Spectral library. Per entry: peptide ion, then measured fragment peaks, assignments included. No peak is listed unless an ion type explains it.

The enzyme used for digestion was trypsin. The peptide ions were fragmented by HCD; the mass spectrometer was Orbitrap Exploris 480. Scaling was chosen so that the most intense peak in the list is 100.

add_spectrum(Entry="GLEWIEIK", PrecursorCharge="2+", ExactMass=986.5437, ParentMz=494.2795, mz_values=[129.102, 130.086, 143.118, 147.113, 159.092, 171.113, 215.139, 242.187, 243.134, 260.197, 288.135, 298.119, 300.152, 316.130, 371.229, 389.240, 411.202, 429.213, 502.324, 558.254, 688.403, 799.434, 817.445], intensity_values=[20.45, 11.12, 100.00, 22.47, 8.51, 27.12, 11.61, 2.54, 13.95, 20.84, 2.96, 5.33, 3.88, 9.79, 17.03, 13.55, 7.53, 14.54, 16.81, 7.91, 17.94, 5.73, 18.66], label=["y1-H2O", "y1-NH3", "a2", "y1", "imm(W)", "b2", "internal LE-CO", "y2-H2O", "internal LE", "y2", "internal EW-CO", "internal EW-H2O", "b3", "internal EW", "y3-H2O", "y3", "internal LEW-H2O", "internal LEW", "y4", "internal EWIE", "y5", "y6-H2O", "y6"])
How sure: high, 99%